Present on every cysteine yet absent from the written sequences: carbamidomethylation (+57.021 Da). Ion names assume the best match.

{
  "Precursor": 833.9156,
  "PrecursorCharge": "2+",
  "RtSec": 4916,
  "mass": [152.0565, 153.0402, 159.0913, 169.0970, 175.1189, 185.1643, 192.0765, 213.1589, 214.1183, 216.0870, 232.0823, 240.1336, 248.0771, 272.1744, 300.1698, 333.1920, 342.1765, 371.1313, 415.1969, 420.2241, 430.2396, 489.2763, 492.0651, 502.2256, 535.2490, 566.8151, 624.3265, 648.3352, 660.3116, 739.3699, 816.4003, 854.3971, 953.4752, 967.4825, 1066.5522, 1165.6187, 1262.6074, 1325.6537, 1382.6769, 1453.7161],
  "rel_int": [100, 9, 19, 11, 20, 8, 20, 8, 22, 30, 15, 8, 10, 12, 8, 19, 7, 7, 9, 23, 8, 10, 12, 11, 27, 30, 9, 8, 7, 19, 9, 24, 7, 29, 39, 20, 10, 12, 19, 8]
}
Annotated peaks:
* 1066.5522 = y9+
* 967.4825 = y8+
* 854.3971 = y7+
* 214.1183 = b3+
* 1165.6187 = y10+
* 175.1189 = y1+
* 1382.6769 = y12+
* 739.3699 = y6+
* 1325.6537 = y11+
* 1453.7161 = y13+
* 342.1765 = b5+
Assignment: AAAAGCVVIDNSSLYR, 99%
Modifications: only the fixed ones; Error: +1.3 ppm; Matched intensity: 32%; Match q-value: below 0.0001; Protein: Aspartate-semialdehyde dehydrogenase (asd, Q5LM52); Protein positions: 84-99; Taxon: Ruegeria pomeroyi; Observed mass: 1665.817 Da; Stretches of unproven order: N11-Y15

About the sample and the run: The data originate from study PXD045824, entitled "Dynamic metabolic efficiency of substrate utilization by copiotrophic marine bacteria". Organisms in this study: Alteromonas macleodii and Ruegeria pomeroyi DSS-3. The sample: strain: DSS-3; material: cells; medium: glucose + acetate. Cleaved with trypsin. MS instrument: Orbitrap Fusion.